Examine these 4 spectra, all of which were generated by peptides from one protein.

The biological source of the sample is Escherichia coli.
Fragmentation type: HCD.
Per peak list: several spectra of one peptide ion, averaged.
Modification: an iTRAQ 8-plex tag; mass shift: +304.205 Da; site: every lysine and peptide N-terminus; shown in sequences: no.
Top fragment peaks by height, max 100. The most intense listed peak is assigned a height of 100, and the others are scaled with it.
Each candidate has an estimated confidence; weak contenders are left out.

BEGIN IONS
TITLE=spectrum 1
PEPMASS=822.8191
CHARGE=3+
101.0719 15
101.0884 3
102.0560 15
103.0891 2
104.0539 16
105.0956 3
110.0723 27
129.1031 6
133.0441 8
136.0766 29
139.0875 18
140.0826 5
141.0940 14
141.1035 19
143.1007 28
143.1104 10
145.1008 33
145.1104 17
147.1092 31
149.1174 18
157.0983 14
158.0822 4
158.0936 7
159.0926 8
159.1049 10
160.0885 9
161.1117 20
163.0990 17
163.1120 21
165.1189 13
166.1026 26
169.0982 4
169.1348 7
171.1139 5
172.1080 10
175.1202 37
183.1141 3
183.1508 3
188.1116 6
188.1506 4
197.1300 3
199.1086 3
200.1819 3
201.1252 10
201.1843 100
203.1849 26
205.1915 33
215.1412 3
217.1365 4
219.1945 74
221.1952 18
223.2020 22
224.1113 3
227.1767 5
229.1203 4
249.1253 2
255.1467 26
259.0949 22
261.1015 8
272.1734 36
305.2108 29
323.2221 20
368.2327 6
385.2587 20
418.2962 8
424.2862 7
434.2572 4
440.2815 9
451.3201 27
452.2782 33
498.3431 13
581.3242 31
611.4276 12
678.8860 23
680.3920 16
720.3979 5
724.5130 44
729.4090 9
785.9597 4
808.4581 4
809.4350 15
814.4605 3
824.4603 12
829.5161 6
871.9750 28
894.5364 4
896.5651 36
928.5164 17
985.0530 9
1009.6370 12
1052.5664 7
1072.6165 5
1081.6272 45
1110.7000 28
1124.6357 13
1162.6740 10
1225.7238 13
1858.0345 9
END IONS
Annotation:
175.1202: y1 +R
272.1734: y2 +P
385.2587: y3 +L
498.3431: y4 +I
611.4276: y5 +I
724.5130: y6 +I
896.5651: y8 +GD
1009.6370: y9 +I
1110.7000: y10 +T
1225.7238: y11 +D
829.5161: y12²⁺ +K
452.2782: b1 +F
581.3242: b2 +E
680.3920: b3 +V
809.4350: b4 +E
678.8860: b6²⁺ +KD
729.4090: b7²⁺ +T
785.9597: b8²⁺ +I
814.4605: b9²⁺ +G
871.9750: b10²⁺ +D
928.5164: b11²⁺ +I
985.0530: b12²⁺ +I
158.0936: y1-NH3
255.1467: y2-NH3
368.2327: y3-NH3
720.3979: b7-H2O²⁺
424.2862: a1
102.0560: imm E
305.2108: intact tag
Putative peptide: FEVEKDTIGDIIILPR [very high, 99%]

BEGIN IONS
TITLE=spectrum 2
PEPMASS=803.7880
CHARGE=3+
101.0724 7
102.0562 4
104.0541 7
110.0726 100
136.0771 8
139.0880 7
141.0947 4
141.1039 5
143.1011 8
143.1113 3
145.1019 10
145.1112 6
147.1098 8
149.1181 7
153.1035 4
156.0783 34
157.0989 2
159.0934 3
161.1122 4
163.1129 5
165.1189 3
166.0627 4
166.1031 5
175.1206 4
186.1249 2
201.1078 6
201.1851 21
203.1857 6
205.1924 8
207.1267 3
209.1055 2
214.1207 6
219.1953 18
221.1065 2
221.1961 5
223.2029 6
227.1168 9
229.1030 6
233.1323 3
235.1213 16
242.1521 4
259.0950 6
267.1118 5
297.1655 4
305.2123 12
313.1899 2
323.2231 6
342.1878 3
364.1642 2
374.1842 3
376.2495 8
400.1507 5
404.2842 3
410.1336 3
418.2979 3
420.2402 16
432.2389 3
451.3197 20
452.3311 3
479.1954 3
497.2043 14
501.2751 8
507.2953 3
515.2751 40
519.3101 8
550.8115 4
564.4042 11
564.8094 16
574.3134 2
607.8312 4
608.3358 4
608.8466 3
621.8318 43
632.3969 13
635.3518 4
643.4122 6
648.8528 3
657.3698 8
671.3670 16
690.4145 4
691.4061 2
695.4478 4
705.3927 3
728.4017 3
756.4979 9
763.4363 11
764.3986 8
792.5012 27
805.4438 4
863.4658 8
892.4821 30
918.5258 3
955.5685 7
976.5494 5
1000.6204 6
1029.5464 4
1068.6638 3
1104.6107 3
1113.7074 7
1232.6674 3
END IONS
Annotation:
451.3197: y1 +K
564.4042: y2 +L
695.4478: y3 +M
792.5012: y4 +P
955.5685: y5 +Y
1068.6638: y6 +L
420.2402: b1 +D
519.3101: b2 +V
632.3969: b3 +L
763.4363: b4 +M
892.4821: b5 +E
1029.5464: b6 +H
515.2751: b6²⁺
564.8094: b7²⁺ +V
621.8318: b8²⁺ +N
671.3670: b9²⁺ +V
186.1249: int. VN-CO
201.1078: int. PM-CO
214.1207: int. VN
229.1030: int. PM
267.1118: int. EH
313.1899: int. VNV
342.1878: int. PML
102.0562: imm E
104.0541: imm M
110.0726: imm H
136.0771: imm Y
305.2123: intact tag
452.3311: y1+i
Putative peptide: DVLMEHVNVLYPMLK [very high, 99%]

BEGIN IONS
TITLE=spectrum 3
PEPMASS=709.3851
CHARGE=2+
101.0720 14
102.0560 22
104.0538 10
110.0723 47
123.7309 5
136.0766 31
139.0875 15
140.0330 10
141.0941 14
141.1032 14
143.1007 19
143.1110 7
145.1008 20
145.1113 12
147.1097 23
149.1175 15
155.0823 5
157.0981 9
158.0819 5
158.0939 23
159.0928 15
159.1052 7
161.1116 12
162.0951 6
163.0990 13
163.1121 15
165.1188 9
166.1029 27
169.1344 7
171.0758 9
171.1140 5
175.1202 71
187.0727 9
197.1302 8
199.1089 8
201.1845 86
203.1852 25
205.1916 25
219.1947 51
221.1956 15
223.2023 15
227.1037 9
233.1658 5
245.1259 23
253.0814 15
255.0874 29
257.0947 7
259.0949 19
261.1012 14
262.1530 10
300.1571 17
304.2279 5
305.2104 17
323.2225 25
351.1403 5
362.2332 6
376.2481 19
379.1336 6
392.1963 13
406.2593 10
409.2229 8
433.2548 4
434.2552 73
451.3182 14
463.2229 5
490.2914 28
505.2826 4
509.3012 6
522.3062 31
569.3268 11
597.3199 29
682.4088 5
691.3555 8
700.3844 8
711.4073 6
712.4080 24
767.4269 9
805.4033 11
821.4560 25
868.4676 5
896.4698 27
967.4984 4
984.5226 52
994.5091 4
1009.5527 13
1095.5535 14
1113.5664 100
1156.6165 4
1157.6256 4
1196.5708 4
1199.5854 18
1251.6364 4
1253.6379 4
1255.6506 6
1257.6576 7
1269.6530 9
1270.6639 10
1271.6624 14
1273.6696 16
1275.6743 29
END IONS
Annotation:
175.1202: y1 +R
262.1530: y2 +S
409.2229: y3 +F
522.3062: y4 +L
821.4560: y7 +LGE
984.5226: y8 +Y
434.2552: b1 +E
597.3199: b2 +Y
767.4269: b4 +LG
896.4698: b5 +E
1009.5527: b6 +L
1156.6165: b7 +F
158.0939: y1-NH3
245.1259: y2-NH3
392.1963: y3-NH3
505.2826: y4-NH3
691.3555: y6-NH3
967.4984: y8-NH3
406.2593: a1
569.3268: a2
682.4088: a3
868.4676: a5
700.3844: prec-H2O²⁺
300.1571: int. LGE
463.2229: int. YLGE
102.0560: imm E
136.0766: imm Y
305.2104: intact tag
1157.6256: b7+i
Putative peptide: EYLGELFSR [very high, 99%]

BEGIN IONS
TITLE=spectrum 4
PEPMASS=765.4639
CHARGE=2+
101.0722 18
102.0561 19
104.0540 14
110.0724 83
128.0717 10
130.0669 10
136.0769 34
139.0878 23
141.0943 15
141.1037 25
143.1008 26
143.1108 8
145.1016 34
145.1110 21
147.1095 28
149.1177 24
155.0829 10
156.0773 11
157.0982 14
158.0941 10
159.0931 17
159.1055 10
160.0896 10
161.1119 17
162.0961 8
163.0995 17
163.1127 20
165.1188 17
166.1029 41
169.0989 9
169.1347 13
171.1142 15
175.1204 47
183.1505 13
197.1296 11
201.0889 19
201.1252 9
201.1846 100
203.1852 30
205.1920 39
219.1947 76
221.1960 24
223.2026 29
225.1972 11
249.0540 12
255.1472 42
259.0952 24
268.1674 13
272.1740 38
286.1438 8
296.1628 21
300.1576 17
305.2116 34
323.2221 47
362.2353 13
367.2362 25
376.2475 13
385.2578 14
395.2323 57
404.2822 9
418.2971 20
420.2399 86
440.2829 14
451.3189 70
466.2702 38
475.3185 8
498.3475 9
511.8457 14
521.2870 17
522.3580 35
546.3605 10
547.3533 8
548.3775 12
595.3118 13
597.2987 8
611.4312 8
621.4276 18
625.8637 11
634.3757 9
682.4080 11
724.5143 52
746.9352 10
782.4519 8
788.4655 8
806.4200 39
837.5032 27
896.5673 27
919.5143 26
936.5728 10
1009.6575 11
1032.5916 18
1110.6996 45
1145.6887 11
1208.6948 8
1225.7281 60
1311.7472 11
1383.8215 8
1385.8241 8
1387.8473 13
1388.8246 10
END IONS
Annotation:
175.1204: y1 +R
272.1740: y2 +P
385.2578: y3 +L
498.3475: y4 +I
611.4312: y5 +I
724.5143: y6 +I
896.5673: y8 +GD
1009.6575: y9 +I
1110.6996: y10 +T
420.2399: b1 +D
521.2870: b2 +T
634.3757: b3 +I
806.4200: b5 +GD
919.5143: b6 +I
1032.5916: b7 +I
1145.6887: b8 +I
158.0941: y1-NH3
255.1472: y2-NH3
440.2829: y8-NH3²⁺
286.1438: int. IGD
305.2116: intact tag
Putative peptide: DTIGDIIILPR [very high, 99%]

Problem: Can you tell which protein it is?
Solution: Glycerol-3-phosphate acyltransferase (plsB, P0A7A7).

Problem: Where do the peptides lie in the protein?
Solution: EYLGELFSR (368-376), FEVEKDTIGDIIILPR (585-600), DTIGDIIILPR (590-600), DVLMEHVNVLYPMLK (636-650).

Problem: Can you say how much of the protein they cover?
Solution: 40 of 807 residues covered (5%).